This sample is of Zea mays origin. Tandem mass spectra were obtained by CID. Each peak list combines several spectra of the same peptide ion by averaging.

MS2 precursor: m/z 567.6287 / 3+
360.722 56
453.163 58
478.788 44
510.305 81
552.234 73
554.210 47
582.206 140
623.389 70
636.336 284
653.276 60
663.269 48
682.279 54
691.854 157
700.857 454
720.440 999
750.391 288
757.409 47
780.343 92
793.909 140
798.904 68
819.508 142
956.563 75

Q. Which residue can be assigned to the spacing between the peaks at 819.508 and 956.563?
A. A gap of 137.055 fits histidine (H), residue mass 137.059.

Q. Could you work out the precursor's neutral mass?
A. It is 1699.864 Da, since (m/z − 1.00728) × 3 gives that value.

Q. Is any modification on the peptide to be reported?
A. No, nothing to report.

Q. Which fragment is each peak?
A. 510.305 -> y4, 623.389 -> y5 +I, 720.440 -> y6 +P, 360.722 -> y6++, 819.508 -> y7 +V, 956.563 -> y8 +H, 478.788 -> y8++, 636.336 -> y11++ +GEE, 700.857 -> y12++ +E, 750.391 -> y13++ +V, 793.909 -> y14++ +S, 691.854 -> y12-H2O++, 453.163 -> GEEH internal

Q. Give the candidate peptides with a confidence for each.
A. NSVEGEEHVPIVHVR
Probability correct: 0.99
Next best: n/a

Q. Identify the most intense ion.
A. The identity of the m/z 720.440 peak is y6: the last 6 residues (PIVHVR), charge 1+.

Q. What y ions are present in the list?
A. y4, y5, y6, y7, y8, y11, y12, y13 and y14.

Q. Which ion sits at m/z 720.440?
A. Peak m/z 720.440 -> y6: the last 6 residues (PIVHVR), charge 1+.